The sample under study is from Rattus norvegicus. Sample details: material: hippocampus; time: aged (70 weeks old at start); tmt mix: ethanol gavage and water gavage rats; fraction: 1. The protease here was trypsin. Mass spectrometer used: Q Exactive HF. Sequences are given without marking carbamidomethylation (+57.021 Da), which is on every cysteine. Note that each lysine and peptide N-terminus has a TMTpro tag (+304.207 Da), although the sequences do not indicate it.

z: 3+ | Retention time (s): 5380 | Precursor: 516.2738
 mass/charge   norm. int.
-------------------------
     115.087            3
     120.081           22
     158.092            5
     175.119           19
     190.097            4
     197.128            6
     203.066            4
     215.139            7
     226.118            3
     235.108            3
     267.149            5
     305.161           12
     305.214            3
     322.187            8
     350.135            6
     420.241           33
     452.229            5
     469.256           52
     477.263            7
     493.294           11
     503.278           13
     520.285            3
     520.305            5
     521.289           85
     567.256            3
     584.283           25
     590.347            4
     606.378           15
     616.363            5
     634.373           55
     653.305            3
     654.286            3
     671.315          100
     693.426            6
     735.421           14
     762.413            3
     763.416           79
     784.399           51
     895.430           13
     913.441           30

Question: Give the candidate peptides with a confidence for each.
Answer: DTLEISDFFR [99%]

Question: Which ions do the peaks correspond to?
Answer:
- 120.08: F immonium
- 158.09: y1-NH3
- 175.12: y1
- 197.13: internal-TL-H2O
- 203.07: internal-SD
- 215.14: internal-TL
- 305.16: y2-NH3
- 305.21: whole tag
- 322.19: y2
- 350.14: internal-SDF
- 420.24: b1
- 452.23: y3-NH3
- 469.26: y3
- 493.29: a2
- 503.28: b2-H2O
- 521.29: b2
- 567.26: y4-NH3
- 584.28: y4
- 606.38: a3
- 616.36: b3-H2O
- 634.37: b3
- 653.31: y5-H2O
- 654.29: y5-NH3
- 671.32: y5
- 735.42: a4
- 763.42: b4
- 784.40: y6
- 895.43: y7-H2O
- 913.44: y7

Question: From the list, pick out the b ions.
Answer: b1, b2, b3 and b4.